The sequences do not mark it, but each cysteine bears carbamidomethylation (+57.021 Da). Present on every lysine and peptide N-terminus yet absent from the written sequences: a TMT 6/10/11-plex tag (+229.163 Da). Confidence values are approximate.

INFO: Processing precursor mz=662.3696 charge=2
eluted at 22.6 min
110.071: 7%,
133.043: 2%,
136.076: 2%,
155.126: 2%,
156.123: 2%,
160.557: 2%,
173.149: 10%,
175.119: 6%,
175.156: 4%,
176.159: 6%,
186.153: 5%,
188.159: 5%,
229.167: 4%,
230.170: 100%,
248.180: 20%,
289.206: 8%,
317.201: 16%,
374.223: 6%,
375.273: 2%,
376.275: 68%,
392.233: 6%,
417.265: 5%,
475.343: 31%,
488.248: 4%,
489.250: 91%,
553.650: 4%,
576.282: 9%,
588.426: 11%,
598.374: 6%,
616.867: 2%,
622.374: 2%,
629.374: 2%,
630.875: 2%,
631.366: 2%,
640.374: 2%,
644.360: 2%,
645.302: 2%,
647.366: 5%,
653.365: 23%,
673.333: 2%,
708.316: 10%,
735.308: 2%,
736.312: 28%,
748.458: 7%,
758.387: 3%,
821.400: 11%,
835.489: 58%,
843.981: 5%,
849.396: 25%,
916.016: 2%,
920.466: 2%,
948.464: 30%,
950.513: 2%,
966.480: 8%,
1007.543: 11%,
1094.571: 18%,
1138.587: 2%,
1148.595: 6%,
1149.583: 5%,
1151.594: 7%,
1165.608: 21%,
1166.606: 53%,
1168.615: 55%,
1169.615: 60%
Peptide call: SGDSCIVK (0.99)
From protein: Elongation factor 1-alpha (A0A2D1N515); Observed mass: 1322.725 Da
Assignments: cleaved tag (230.170), b3 (489.250), y1 (376.275), y5 (835.489), y2 (475.343), b7 (948.464), b5 (736.312), b6 (849.396), p-H2O 2+ (653.365), b1 (317.201), y7 (1007.543), y3 (588.426), a6 (821.400), a5 (708.316), b4 (576.282), a1 (289.206), y4 (748.458), b2 (374.223), a7 (920.466), y6 (950.513), immonium C(cam) (133.043)

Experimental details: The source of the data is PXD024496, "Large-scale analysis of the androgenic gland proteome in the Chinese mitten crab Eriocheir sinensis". Sample species: Eriocheir sinensis. Proteome profiling of the androgenic gland of the Chinese mitten crab, part of a genome project that combined multiple omics to study sexual development. Androgenic gland samples from three crabs were analysed with no experimental groups. Sample details: material: androgenic gland. Protease for the digest: trypsin. Measured on Q Exactive HF (HCD).